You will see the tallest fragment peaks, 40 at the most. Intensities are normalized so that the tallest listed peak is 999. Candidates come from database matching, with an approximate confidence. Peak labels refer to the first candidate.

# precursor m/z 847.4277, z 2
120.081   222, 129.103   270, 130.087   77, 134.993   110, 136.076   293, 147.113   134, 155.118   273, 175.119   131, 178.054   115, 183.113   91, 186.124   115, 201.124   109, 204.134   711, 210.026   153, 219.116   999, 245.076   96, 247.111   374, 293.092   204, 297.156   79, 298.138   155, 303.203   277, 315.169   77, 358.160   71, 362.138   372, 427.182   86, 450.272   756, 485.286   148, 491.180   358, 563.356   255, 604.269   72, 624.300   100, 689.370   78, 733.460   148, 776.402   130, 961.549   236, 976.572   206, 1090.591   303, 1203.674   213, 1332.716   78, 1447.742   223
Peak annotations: 147.11 y1 +K | 204.13 y2 +G | 303.20 y3 +V | 450.27 y4 +F | 563.36 y5 +I | 733.46 y7 +GL | 961.55 y9 +NN | 1090.59 y10 +E | 1203.67 y11 +L | 1332.72 y12 +E | 1447.74 y13 +D | 247.11 b2 +M[+15.9949]V | 362.14 b3 +D | 491.18 b4 +E | 604.27 b5 +L | 129.10 y1-H2O | 130.09 y1-NH3 | 186.12 y2-H2O | 183.11 b2-CH4SO | 298.14 b3-CH4SO | 427.18 b4-CH4SO | 219.12 a2 | 245.08 int. DE | 358.16 int. DEL | 120.08 imm(F)
Leading candidate: M[+15.9949]VDELENNGLIFVGK [firm]
Modifications: oxidation on M1 | Precursor mass error: +0.9 ppm | Matched intensity: 75% | Cleavages seen: 11 of 14 | From protein: CTP synthase 1 (URA7, P28274) | Observed mass: 1692.841 Da | Order not shown by the fragments: M1-V2, G9-L10

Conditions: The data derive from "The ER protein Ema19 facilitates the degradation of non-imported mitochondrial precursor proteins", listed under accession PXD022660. The study covers Chlamydomonas reinhardtii and Saccharomyces cerevisiae. Sample details: material: cell lysate; medium: full medium with 2% glucose; extract: GFP-Trap co-immunoprecipitation, on-bead tryptic digest. Enzymatic digestion was performed using trypsin. Source instrument: Q Exactive HF. Peaks come from MaxQuant's processed lists, in which most multiply charged fragments are given as 1+.